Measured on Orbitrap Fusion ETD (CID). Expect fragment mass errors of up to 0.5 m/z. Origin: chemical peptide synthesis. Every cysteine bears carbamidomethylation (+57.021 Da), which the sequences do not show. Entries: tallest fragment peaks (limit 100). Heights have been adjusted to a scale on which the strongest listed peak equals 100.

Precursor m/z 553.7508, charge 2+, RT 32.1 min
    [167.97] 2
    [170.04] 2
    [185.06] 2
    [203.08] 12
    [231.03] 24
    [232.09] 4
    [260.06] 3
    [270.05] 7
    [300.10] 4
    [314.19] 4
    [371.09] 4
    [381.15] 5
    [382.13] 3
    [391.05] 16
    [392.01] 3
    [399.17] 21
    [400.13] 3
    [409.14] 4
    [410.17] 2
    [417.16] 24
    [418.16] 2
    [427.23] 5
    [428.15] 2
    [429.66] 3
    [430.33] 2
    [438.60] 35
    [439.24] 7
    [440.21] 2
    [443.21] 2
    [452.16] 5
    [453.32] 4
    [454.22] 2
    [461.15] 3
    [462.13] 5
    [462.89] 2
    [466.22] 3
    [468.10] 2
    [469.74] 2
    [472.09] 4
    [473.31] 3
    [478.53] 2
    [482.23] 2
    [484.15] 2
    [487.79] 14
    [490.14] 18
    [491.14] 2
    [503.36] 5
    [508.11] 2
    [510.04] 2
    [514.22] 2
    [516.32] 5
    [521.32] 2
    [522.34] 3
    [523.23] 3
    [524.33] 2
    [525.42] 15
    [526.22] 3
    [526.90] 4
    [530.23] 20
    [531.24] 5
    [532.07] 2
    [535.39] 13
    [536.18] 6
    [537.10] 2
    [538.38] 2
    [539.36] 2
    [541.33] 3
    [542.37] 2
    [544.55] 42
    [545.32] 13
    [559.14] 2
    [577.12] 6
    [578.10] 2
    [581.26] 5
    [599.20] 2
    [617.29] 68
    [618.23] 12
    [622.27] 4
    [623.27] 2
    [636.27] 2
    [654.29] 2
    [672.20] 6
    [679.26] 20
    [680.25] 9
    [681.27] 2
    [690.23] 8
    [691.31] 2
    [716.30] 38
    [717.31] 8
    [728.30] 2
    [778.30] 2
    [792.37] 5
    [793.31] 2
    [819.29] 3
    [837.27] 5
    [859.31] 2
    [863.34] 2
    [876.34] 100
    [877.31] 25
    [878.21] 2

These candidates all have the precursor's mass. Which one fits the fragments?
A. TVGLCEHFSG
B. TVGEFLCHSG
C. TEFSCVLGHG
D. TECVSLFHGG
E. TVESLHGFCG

D
Looking at matched b and y ions, we get 6 for A, 4 for B, 8 for C, 16 for D and 8 for E.

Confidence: 99%
Peaks accounted for:
  203.08 a2
  231.03 b2
  270.05 y3
  391.05 b3
  392.01 b3 isotope
  399.17 y4-18
  417.16 y4
  418.16 y4 isotope
  438.60 y8(2+)
  462.13 a4
  472.09 b4-18
  487.79 b8(2+)
  490.14 b4
  491.14 b4 isotope
  530.23 y5
  531.24 y5 isotope
  544.55 precursor-18(2+)
  577.12 b5
  578.10 b5 isotope
  617.29 y6
  618.23 y6 isotope
  672.20 b6-18
  690.23 b6
  691.31 b6 isotope
  716.30 y7
  717.31 y7 isotope
  819.29 b7-18
  837.27 b7
  876.34 y8
  877.31 y8 isotope